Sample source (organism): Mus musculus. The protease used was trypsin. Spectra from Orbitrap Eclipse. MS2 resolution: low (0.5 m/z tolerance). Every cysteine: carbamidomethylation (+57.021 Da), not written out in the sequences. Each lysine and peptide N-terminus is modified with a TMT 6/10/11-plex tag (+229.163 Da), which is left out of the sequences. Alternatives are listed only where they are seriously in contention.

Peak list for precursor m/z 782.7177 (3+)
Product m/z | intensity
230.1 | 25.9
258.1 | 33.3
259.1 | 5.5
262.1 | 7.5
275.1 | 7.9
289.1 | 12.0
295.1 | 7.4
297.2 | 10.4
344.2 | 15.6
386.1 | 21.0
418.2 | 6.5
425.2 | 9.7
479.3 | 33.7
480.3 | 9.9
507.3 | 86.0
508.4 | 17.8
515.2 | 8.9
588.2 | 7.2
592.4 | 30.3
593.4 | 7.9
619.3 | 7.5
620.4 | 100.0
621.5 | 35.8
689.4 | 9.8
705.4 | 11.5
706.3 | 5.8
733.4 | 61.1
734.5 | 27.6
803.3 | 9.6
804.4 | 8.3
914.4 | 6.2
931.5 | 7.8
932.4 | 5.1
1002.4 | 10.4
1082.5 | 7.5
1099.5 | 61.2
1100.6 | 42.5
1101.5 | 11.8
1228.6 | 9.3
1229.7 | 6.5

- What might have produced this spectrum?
  GGYILPCQEPAQNTYYSR
Probability correct: 99%
Runners-up: none

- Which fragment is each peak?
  [(262.1, "y2+"), (344.2, "b2+"), (425.2, "y3+"), (479.3, "a3+"), (507.3, "b3+"), (508.4, "b3+ isotope"), (588.2, "y4+"), (592.4, "a4+"), (620.4, "b4+"), (621.5, "b4+ isotope"), (689.4, "y5+"), (705.4, "a5+"), (733.4, "b5+"), (734.5, "b5+ isotope"), (803.3, "y6+"), (914.4, "y7-NH3+"), (931.5, "y7+"), (932.4, "y7+ isotope"), (1002.4, "y8+"), (1082.5, "y9-NH3+"), (1099.5, "y9+"), (1100.6, "y9+ isotope"), (1228.6, "y10+"), (1229.7, "y10+ isotope")]

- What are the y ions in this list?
  y2, y3, y4, y5, y6, y7, y8, y9 and y10.